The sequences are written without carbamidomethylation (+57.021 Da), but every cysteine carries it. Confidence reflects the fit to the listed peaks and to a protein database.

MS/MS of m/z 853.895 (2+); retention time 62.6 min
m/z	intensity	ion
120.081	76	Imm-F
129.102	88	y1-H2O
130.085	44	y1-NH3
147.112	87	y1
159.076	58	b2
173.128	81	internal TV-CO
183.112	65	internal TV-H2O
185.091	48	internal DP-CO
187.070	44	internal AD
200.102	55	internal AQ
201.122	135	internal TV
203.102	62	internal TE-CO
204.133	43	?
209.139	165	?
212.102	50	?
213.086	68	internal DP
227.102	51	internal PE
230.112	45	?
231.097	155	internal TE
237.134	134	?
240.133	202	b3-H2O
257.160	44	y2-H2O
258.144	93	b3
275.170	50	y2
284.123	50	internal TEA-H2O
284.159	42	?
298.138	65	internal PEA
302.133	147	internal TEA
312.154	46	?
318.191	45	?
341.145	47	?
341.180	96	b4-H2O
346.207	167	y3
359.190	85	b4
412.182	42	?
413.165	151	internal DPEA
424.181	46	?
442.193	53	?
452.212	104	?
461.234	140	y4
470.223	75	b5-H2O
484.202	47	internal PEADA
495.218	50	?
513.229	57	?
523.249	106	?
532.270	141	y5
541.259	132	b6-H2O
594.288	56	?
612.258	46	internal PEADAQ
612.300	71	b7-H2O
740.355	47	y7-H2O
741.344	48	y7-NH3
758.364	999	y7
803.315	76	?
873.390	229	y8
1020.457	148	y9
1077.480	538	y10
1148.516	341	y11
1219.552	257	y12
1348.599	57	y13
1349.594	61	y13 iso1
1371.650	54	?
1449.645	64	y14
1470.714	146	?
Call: GTVTEAAGFDPEADAQK [secure]
PTMs: none | Formula: C72H111N19O29 | Calculated monoisotopic mass: 1705.7795 Da | Explained intensity: 80% | Cleavages seen: 14 of 16 | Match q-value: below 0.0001 | Species: Sparus aurata | Observed mass: 1705.775 Da | Order not shown by the fragments: G1-T2, P11-E12

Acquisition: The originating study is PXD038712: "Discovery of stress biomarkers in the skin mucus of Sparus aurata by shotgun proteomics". Material from Sparus aurata was analysed. Proteins were proteolysed with trypsin. Acquisition instrument: Q Exactive.